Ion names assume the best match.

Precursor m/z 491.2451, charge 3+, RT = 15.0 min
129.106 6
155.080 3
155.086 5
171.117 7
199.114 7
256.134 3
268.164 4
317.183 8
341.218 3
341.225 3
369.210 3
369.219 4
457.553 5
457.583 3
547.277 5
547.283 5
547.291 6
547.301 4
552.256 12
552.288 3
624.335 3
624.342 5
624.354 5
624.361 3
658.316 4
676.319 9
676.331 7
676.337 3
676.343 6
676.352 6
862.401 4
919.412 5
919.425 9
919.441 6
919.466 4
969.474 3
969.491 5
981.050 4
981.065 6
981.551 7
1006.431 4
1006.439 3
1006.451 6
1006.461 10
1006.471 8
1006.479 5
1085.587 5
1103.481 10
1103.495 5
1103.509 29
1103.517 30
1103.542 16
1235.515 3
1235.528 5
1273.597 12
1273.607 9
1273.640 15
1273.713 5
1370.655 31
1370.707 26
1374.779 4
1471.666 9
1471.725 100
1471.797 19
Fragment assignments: y4 547.283 | y5 676.331 | y6 862.401 | y7 919.425 | y8 1006.461 | y9 1103.509 | y9(2+) 552.256 | y11 1273.607 | y12 1370.655 | y12(3+) 457.553 | b2 199.114 | b3 256.134 | b4 369.210 | y5-18 658.316 | a2 171.117 | a4 341.218 | prec 1471.725 | int. PGL 268.164
Peptide candidates:
#1 TPGLPSGWEERKD - 99%
Mods: none | Precursor error: +2.1 ppm | Bonds covered: 9 of 12 | Taxon: Homo sapiens | Precursor neutral mass: 1470.713 Da | Order not fixed by the main ion series: E10-D13

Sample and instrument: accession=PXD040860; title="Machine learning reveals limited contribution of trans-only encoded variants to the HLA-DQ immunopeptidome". Derived from Homo sapiens. A protease was not used on the sample before the peptides were measured. Tandem mass spectra were obtained on TripleTOF 5600.